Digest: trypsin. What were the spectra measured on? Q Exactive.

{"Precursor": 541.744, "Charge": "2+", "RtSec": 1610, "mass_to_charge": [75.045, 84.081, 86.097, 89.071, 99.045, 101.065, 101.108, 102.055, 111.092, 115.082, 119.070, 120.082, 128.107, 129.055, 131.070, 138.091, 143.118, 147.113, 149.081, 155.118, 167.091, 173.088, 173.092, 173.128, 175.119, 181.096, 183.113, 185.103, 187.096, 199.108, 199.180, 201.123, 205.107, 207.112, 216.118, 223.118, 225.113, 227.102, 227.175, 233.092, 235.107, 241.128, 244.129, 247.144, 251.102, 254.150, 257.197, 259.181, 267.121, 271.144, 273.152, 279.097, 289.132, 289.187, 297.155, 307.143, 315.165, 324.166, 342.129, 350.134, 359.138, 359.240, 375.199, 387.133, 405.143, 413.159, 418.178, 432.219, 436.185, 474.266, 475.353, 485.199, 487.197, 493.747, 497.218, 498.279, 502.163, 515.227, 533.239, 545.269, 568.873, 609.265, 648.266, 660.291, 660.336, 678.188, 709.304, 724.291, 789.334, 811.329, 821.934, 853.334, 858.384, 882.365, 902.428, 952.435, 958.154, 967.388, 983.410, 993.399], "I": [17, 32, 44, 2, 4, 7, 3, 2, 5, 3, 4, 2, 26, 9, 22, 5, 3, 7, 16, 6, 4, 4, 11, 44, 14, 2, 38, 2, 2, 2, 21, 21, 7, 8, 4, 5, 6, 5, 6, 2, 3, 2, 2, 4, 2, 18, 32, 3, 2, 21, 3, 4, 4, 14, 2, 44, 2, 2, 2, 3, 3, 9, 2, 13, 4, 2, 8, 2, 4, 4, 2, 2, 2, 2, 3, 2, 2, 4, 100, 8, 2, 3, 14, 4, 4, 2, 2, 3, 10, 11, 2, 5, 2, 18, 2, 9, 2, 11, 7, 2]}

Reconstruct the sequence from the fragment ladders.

Precursor m/z 541.744, charge 2+, neutral mass 1081.473 Da.

The y ions, taken from the C-terminus, build up from water plus a proton (19.018):
y1 147.113: +128.095 = K
y2 307.143: +160.030 = C(+57.02)
y3 436.185: +129.042 = E
y4 533.239: +97.054 = P
y5 648.266: +115.027 = D
y6 811.329: +163.063 = Y
y7 882.365: +71.036 = A
y8 983.410: +101.045 = T
From the final y ion to the whole peptide (MH+): 99.07 = V

Match: VTAYDPEC[Carbamidomethyl]K, calculated mass 1081.475 Da.

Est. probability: 99%
Ions assigned: 533.239 is y4 | 173.128 is a2 | 307.143 is y2 | 183.113 is b2-H2O | 84.081 is imm(K-NH3) | 201.123 is b2 | 254.150 is b3-H2O | 882.365 is y7 | 648.266 is y5 | 387.133 is int PEC[Carbamidomethyl] | 811.329 is y6 | 418.178 is y3-H2O | 147.113 is y1 | 983.410 is y8 | 289.132 is y2-H2O | 515.227 is y4-H2O | 436.185 is y3 | 350.134 is int AYD | 101.108 is imm(K) | 102.055 is imm(E) | 502.163 is int DPEC[Carbamidomethyl] | 342.129 is int DPE | 267.121 is y4^2+
Likely co-fragmented peptide: LLEDSM[Oxidation]AER, charge 2, m/z 540.25; its peaks: 175.119 is y1 | 227.175 is b2 | 375.199 is y3 | 609.265 is y5 | 724.291 is y6 | 853.334 is y7